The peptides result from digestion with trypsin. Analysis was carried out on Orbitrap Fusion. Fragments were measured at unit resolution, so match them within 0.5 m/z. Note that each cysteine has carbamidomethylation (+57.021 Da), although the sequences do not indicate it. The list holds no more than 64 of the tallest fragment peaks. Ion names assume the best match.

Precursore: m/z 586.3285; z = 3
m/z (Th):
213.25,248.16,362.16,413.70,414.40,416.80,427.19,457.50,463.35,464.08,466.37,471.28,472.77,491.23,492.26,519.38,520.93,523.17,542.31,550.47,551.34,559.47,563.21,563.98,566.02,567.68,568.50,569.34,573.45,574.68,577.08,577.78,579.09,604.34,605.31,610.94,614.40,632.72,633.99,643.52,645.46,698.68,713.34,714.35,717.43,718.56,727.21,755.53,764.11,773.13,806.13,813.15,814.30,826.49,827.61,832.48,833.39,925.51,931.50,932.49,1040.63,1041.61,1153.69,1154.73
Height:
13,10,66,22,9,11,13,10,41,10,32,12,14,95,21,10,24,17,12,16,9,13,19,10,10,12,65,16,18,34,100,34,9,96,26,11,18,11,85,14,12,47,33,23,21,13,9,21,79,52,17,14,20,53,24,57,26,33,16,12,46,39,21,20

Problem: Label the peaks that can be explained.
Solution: 213.25 b2; 248.16 y2; 362.16 y4; 413.70 b8++; 416.80 y8++; 463.35 b9++; 466.37 y9++; 491.23 y5; 492.26 y5 M+1; 520.93 b10++; 568.50 b11-H2O++; 577.08 b11++; 604.34 y6; 605.31 y6 M+1; 614.40 b6; 633.99 b12++; 698.68 b13++; 713.34 b7; 717.43 y7; 727.21 b14++; 755.53 b15++; 773.13 y15++; 806.13 b16++; 826.49 b8; 827.61 b8 M+1; 832.48 y8; 833.39 y8 M+1; 925.51 b9; 931.50 y9; 932.49 y9 M+1; 1040.63 b10; 1153.69 b11; 1154.73 b11 M+1

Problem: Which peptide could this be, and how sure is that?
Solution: IVSQGEVLVDLLEGGTK
Match probability: 0.99

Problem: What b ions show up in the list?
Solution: b2, b6, b7, b8, b9, b10, b11, b12, b13, b14, b15 and b16.